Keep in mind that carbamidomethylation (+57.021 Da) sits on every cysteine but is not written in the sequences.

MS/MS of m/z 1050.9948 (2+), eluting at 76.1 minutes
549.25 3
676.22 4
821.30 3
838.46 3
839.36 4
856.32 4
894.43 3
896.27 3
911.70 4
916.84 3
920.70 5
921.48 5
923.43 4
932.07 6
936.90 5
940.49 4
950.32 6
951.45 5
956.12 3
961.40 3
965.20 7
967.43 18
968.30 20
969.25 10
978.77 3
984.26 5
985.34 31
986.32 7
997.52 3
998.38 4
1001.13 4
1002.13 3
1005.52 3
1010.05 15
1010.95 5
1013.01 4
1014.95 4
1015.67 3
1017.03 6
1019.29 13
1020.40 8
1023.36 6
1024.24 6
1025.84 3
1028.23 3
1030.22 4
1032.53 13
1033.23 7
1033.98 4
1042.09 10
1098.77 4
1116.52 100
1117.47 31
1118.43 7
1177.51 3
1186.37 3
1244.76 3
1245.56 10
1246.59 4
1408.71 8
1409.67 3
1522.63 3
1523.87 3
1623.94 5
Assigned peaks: 549.25 (y_4); 1019.29 (y_8); 1116.52 (y_9); 1245.56 (y_10); 1408.71 (y_11); 1522.63 (y_12); 856.32 (b_7); 985.34 (b_8); 676.22 (b_6-17); 839.36 (b_7-17); 967.43 (b_8-18); 968.30 (b_8-17); 1042.09 (p-18^2); 969.25 (b_8-17 M+1); 986.32 (b_8 M+1); 1020.40 (y_8 M+1); 1117.47 (y_9 M+1); 1246.59 (y_10 M+1); 1409.67 (y_11 M+1)
Suggested sequence: FLCGTNYEPPPFENFIR (confidence 99%)
Molecular formula: C98H137N23O27S
Precursor mass error: -1.2 ppm
Explained intensity: 58%
Bonds covered: 6 of 16
Precursor neutral mass: 2099.975 Da
Order not shown by the fragments: F1-T5, P10-E13, N14-R17

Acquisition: Proteins were digested with trypsin. Fragmentation = CID. Fragment tolerance: 0.5 m/z.